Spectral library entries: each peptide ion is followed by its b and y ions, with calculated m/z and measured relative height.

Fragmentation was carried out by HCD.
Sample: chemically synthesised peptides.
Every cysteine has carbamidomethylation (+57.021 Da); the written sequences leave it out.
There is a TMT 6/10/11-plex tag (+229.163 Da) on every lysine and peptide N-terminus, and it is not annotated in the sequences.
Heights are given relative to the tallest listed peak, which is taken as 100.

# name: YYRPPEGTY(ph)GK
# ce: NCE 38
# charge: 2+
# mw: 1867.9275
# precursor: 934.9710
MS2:
376.276=34 = y1
393.234=43 = b1
433.297=21 = y2
556.297=25 = b2
579.276=14 = y8++
657.326=10 = y9++
676.327=7 = y3
712.398=100 = b3
738.858=12 = y10++
777.375=7 = y4
809.451=6 = b4
834.396=49 = y5
963.439=5 = y6
1035.546=43 = b6
1060.491=15 = y7
1092.568=6 = b7
1157.544=54 = y8
1493.666=4 = b10

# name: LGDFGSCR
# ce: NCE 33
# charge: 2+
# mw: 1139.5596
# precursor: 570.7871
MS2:
175.119=26 = y1
335.150=3 = y2
343.254=16 = b1
400.276=4 = b2
479.203=4 = y4
515.303=100 = b3
626.271=94 = y5
662.371=8 = b4
719.393=15 = b5
741.298=2 = y6
798.320=17 = y7
806.425=15 = b6
966.455=7 = b7

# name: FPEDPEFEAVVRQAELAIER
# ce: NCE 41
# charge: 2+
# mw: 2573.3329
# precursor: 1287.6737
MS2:
175.119=65 = y1
304.162=10 = y2
377.239=92 = b1
417.246=6 = y3
474.291=4 = b2
488.283=11 = y4
601.367=29 = y5
603.334=14 = b3
677.894=22 = y12++
718.361=84 = b4
730.409=5 = y6
742.415=2 = y13++
801.446=9 = y7
815.949=19 = y14++
880.471=2 = y15++
928.997=100 = y16++
929.505=91 = y8
944.456=7 = b6
986.510=2 = y17++
1079.555=1 = b17++
1099.558=5 = y19++
1220.567=4 = b8

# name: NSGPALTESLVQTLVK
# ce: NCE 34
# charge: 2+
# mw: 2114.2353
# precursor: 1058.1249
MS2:
344.213=38 = b1
376.276=100 = y1
431.245=35 = b2
475.344=50 = y2
488.267=40 = b3
585.319=4 = b4
588.428=33 = y3
656.357=37 = b5
689.476=31 = y4
769.441=55 = b6
817.534=40 = y5
870.488=19 = b7
916.603=24 = y6
999.531=30 = b8
1029.687=12 = y7
1086.563=18 = b9
1116.719=20 = y8
1199.647=29 = b10
1245.762=17 = y9
1298.715=32 = b11
1346.809=37 = y10
1426.774=12 = b12
1459.893=13 = y11
1527.822=7 = b13
1627.983=12 = y13
1640.906=9 = b14
1685.005=7 = y14
1739.974=5 = b15

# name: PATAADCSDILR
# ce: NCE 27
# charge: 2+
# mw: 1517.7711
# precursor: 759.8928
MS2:
175.119=51 = y1
288.203=6 = y2
398.260=31 = b2
401.287=100 = y3
499.308=24 = b3
516.314=2 = y4
570.345=18 = b4
603.346=3 = y5
641.382=14 = b5
756.409=87 = b6
763.377=89 = y6
878.404=4 = y7
916.440=3 = b7
949.441=10 = y8
1003.472=3 = b8
1020.478=12 = y9
1118.499=42 = b9
1121.526=13 = y10
1192.563=6 = y11
1231.583=9 = b10
1344.667=13 = b11

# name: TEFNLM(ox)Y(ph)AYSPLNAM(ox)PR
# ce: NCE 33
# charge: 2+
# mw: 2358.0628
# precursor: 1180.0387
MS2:
175.119=14 = y1
272.172=71 = y2
331.218=50 = b1
419.207=11 = y3
460.260=100 = b2
490.244=11 = y4
604.287=11 = y5
607.329=52 = b3
717.371=4 = y6
721.372=71 = b4
814.424=40 = y7
834.456=54 = b5
901.456=18 = y8
981.491=13 = b6
1064.519=12 = y9
1135.556=15 = y10
1224.521=6 = b7
1295.558=8 = b8
1378.586=6 = y11
1458.621=8 = b9
1545.653=8 = b10